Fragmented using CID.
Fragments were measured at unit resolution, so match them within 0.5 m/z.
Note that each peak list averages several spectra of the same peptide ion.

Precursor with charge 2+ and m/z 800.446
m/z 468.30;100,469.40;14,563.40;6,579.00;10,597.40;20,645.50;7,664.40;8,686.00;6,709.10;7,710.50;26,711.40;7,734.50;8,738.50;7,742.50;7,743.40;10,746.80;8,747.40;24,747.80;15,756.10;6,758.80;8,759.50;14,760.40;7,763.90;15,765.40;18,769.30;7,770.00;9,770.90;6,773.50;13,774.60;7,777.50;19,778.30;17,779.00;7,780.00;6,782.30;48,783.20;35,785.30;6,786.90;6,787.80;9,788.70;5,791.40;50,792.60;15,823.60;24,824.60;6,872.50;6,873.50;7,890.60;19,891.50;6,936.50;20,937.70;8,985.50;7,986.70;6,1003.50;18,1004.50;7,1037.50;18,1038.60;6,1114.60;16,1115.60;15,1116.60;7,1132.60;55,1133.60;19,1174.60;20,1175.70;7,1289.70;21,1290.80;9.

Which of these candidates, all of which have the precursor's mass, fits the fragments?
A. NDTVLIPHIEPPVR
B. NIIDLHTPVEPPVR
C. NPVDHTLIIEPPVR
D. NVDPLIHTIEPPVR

C - NPVDHTLIIEPPVR.

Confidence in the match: secure, 99%
Identified fragments: [(468.30, "y4"), (469.40, "y4 13C"), (563.40, "b5"), (597.40, "y5"), (645.50, "y11(2+)"), (664.40, "b6"), (710.50, "y6"), (711.40, "y6 13C"), (743.40, "y13(2+)"), (759.50, "b7-H2O"), (777.50, "b7"), (791.40, "prec-H2O(2+)"), (823.60, "y7"), (824.60, "y7 13C"), (872.50, "b8-H2O"), (873.50, "b8-NH3"), (890.60, "b8"), (891.50, "b8 13C"), (936.50, "y8"), (985.50, "b9-H2O"), (1003.50, "b9"), (1004.50, "b9 13C"), (1037.50, "y9"), (1038.60, "y9 13C"), (1114.60, "b10-H2O"), (1132.60, "b10"), (1133.60, "b10 13C"), (1174.60, "y10"), (1175.70, "y10 13C"), (1289.70, "y11"), (1290.80, "y11 13C")]